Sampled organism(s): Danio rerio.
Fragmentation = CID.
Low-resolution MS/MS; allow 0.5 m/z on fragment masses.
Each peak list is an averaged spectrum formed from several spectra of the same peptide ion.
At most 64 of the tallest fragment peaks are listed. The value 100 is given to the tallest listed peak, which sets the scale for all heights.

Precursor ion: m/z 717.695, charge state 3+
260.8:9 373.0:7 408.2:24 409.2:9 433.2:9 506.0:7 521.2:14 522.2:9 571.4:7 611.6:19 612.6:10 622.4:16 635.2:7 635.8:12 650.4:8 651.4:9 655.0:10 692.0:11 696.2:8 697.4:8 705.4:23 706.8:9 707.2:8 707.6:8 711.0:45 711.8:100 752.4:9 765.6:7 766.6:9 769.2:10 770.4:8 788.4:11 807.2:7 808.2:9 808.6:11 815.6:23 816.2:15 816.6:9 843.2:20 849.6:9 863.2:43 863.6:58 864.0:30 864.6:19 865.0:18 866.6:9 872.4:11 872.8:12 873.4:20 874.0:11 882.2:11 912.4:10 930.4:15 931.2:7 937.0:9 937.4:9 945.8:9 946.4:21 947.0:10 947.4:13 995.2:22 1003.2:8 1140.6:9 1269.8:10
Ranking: {"LAGPDM[+15.9949]EISPLELM[+15.9949]TIFNK": "99%"}
Calculated monoisotopic mass: 2150.0639 Da
Matched intensity: 32%
Fragment matches:
| m/z | ion |
|---|---|
| 408.2 | y3 +FNK |
| 521.2 | y4 +I |
| 622.4 | y5 +T |
| 769.2 | y6 +M[+15.9949] |
| 611.6 | y10^2 |
| 655.0 | y11^2 +S |
| 849.6 | y14^2 +M[+15.9949]EI |
| 843.2 | b8 |
| 930.4 | b9 +S |
| 1140.6 | b11 +PL |
| 635.2 | b12^2 +E |
| 692.0 | b13^2 +L |
| 765.6 | b14^2 +M[+15.9949] |
| 816.2 | b15^2 +T |
| 872.8 | b16^2 +I |
| 945.8 | b17^2 +F |
| 1003.2 | b18^2 +N |
| 752.4 | y6-17 |
| 912.4 | b9-18 |
| 863.6 | b16-18^2 |
| 937.0 | b17-18^2 |
| 409.2 | y3 iso1 |